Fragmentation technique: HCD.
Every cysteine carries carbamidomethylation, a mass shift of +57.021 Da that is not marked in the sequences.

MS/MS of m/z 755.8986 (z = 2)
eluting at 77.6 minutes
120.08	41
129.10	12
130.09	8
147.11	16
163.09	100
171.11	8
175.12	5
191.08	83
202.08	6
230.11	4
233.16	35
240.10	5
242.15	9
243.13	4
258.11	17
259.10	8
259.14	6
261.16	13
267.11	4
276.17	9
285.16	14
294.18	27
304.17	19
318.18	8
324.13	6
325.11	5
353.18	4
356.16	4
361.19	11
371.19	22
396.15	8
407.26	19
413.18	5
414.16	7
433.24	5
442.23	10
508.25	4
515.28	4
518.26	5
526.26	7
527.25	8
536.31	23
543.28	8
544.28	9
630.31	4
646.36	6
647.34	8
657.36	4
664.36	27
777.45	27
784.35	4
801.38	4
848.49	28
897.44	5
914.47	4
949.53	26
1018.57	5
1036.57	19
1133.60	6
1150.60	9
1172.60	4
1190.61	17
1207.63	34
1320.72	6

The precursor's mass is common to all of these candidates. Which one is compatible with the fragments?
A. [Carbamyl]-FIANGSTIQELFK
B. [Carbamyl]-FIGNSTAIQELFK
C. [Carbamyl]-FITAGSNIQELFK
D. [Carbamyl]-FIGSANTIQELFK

Which one? B, [Carbamyl]-FIGNSTAIQELFK. Matched b and y ions per candidate: 10 for A, 15 for B, 10 for C and 12 for D.

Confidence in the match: confident, 99%
Peak labels: a1 (163.09), b1 (191.08), immonium F (120.08), internal LF-CO (233.16), y11 (1207.63), y7 (848.49), y2 (294.18), y6 (777.45), y5 (664.36), y8 (949.53), y4 (536.31), internal IQE (371.19), b2 (304.17), y3 (407.26), y9 (1036.57), internal QE (258.11), y11-NH3 (1190.61), y1 (147.11), internal IGN (285.16), internal LF (261.16), y1-H2O (129.10), b3 (361.19), internal AIQE (442.23), y10 (1150.60), a2 (276.17), internal IQ (242.15), internal IG (171.11), internal GNS (259.10), y5-NH3 (647.34), y1-NH3 (130.09), y5-H2O (646.36), y12 (1320.72), internal NS (202.08), internal QELF (518.26), internal QE-H2O (240.10), internal IQE-H2O (353.18), internal EL (243.13), internal QE-CO (230.11)